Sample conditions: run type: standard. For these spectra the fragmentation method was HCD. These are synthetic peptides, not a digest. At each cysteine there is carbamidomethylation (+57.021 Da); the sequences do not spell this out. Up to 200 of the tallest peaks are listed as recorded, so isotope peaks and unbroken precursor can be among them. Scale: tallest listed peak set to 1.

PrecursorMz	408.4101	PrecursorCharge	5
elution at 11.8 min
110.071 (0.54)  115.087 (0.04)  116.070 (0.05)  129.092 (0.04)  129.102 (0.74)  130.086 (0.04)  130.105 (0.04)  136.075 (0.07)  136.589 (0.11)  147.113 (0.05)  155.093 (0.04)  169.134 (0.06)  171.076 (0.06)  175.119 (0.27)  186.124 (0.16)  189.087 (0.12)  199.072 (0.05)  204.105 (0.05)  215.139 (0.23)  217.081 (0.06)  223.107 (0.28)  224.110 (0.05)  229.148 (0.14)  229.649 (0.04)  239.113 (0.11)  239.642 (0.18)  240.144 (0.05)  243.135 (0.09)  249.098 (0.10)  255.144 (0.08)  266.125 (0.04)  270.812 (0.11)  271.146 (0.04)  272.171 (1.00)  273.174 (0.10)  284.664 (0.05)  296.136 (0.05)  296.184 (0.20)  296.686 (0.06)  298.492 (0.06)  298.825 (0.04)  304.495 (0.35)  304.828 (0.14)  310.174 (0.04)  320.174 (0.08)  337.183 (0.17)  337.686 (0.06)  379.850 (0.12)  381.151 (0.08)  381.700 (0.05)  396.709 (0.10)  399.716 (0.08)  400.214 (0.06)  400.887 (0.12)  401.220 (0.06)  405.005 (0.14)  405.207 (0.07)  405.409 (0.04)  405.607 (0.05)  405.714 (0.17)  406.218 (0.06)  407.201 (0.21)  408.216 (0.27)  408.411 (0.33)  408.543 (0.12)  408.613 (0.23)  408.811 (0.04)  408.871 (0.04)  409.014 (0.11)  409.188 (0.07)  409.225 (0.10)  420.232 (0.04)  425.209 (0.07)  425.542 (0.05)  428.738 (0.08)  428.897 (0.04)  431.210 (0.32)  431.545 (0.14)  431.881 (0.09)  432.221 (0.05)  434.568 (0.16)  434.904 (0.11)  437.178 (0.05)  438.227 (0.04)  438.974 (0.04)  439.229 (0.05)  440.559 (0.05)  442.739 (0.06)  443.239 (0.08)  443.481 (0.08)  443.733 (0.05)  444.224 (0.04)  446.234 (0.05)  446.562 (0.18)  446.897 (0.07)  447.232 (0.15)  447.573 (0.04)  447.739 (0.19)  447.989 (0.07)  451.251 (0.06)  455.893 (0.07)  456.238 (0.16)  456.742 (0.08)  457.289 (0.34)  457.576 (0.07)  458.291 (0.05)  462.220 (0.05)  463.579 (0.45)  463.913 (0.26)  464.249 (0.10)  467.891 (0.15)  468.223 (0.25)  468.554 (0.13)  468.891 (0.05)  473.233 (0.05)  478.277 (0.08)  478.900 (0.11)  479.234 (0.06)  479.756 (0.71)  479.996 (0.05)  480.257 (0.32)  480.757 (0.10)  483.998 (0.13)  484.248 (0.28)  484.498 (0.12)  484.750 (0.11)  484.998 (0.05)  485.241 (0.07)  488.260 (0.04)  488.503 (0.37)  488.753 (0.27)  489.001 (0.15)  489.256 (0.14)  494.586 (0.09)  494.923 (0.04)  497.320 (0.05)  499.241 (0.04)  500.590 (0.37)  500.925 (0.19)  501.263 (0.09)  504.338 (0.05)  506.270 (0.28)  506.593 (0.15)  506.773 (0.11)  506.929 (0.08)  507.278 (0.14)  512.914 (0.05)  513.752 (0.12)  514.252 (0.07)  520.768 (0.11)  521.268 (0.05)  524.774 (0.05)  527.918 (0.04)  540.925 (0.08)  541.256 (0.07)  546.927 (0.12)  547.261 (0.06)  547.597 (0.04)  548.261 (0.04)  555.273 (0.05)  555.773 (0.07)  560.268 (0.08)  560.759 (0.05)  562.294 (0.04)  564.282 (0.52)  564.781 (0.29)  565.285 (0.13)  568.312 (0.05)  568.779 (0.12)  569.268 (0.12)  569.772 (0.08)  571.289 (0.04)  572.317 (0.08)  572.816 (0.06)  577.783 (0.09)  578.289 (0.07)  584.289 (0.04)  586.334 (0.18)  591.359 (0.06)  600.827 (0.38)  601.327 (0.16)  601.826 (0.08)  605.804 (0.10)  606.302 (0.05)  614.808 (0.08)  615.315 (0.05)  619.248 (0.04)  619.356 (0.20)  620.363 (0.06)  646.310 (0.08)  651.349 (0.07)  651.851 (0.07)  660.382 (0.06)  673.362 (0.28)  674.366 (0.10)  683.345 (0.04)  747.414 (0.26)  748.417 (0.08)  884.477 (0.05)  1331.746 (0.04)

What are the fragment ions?
y_1 +R	175.119
y_2 +P	272.171
y_2++	136.589
y_4 +GK	457.289
y_4++	229.148
y_5 +E	586.334
y_6 +S	673.362
y_6++	337.183
y_7++ +H	405.714
y_7+++	270.812
y_8++ +T	456.238
y_8+++	304.495
y_9++ +D	513.752
y_10++ +Q	577.783
y_11++ +H	646.310
y_11+++	431.210
b_3++ +SYR	204.105
b_4 +V	506.270
b_5 +I	619.356
b_6 +Q	747.414
b_7 +H	884.477
b_7++	442.739
b_9++ +QD	564.282
b_10++ +T	614.808
b_11+++ +H	455.893
b_13+++ +SE	527.918
b_14+++ +G	546.927
y_2-NH3	255.144
y_5-H2O++	284.664
y_7-H2O++	396.709
y_8-H2O++	447.232
y_10-H2O++	568.779
y_10-NH3++	569.268
b_4-H2O	488.260
b_9-H2O++	555.273
b_9-NH3++	555.773
b_10-H2O++	605.804
a_2	223.107
a_4	478.277
a_5	591.359
prec-NH3^5	405.005
prec^5	408.411
internal GK	186.124
internal DT-CO	189.087
internal DT-H2O	199.072
internal DT	217.081
internal TH	239.113
internal QH	266.125
internal YR	320.174
internal HQD	381.151
internal RVIQ	497.320
imm. H	110.071
imm. Y	136.075
a_2 M+1	224.110
y_4++ M+1	229.649
y_7+++ M+1	271.146
y_2 M+1	273.174
y_8+++ M+1	304.828
y_6++ M+1	337.686
prec-NH3^5 M+1	405.207
prec-NH3^5 M+2	405.409
prec-NH3^5 M+3	405.607
y_7++ M+1	406.218
prec^5 M+1	408.613
prec^5 M+2	408.811
y_11+++ M+1	431.545
y_11+++ M+2	431.881
y_8++ M+1	456.742
y_4 M+1	458.291
y_9++ M+1	514.252
b_14+++ M+1	547.261
b_14+++ M+2	547.597
b_9++ M+1	564.781
b_9++ M+2	565.285
y_10-NH3++ M+1	569.772
y_10++ M+1	578.289
b_10-H2O++ M+1	606.302
b_10++ M+1	615.315
b_5 M+1	620.363
y_6 M+1	674.366
b_6 M+1	748.417

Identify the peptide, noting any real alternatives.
{"SYRVIQHQDTHSEGKPR": "99%"}

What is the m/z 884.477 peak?
What appears at m/z 884.477 is b_7, namely the first 7 residues (SYRVIQH), charge 1+.

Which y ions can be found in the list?
y1, y2, y4, y5, y6, y7, y8, y9, y10 and y11.

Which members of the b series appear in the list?
b3, b4, b5, b6, b7, b9, b10, b11, b13 and b14.